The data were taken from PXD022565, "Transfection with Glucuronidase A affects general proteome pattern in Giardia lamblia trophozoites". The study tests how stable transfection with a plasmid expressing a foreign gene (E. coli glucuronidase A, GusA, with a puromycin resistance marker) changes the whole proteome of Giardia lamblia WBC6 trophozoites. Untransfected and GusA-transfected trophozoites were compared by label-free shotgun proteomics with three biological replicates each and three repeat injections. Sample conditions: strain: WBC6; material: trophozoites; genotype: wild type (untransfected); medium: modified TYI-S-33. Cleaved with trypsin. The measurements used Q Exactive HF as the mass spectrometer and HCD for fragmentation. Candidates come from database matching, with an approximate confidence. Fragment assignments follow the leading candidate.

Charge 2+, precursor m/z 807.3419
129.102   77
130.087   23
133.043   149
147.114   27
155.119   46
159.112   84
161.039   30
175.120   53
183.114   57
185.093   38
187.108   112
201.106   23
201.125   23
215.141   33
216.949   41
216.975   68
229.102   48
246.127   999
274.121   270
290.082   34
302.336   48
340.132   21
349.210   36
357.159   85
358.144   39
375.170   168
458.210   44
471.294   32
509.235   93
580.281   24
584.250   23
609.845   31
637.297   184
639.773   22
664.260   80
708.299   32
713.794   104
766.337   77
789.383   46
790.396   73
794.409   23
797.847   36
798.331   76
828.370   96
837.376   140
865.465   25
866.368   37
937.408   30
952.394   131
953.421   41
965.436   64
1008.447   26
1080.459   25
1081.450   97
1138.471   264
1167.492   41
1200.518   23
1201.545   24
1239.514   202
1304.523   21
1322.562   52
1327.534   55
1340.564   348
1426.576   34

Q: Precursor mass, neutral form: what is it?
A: 1612.669 Da = 2 × (m/z − 1.00728).

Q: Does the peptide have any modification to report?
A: Reportable modification: yes; carbamidomethylation on C1 and carbamidomethylation on C12.

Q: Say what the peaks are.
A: y1-H2O = 129.102, y1-NH3 = 130.087, a1 = 133.043, y1 = 147.114, int(IT) = 215.141, a2 = 246.127, b2 = 274.121, y3 = 349.210, b3-H2O = 357.159, b3 = 375.170, b4-H2O = 458.210, y4 = 509.235, y5 = 580.281, y6 = 637.297, y7 = 766.337, precursor-H2O++ = 798.331, y8 = 837.376, y9 = 952.394, y10 = 1081.450, y11 = 1138.471, y12 = 1239.514, y13-H2O = 1322.562, y13 = 1340.564

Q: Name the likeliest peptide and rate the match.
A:
1. C[Carbamidomethyl]ITTGEDAEGAC[Carbamidomethyl]TTK: 0.99
Likely interfering peptide: SVVC[Carbamidomethyl]SDHGTC[Carbamidomethyl]TAYR, 2+, precursor 806.84. Ions: y1 = 175.120, b2 = 187.108, y7 = 828.370, y9 = 1080.459, y10 = 1167.492, y12 = 1426.576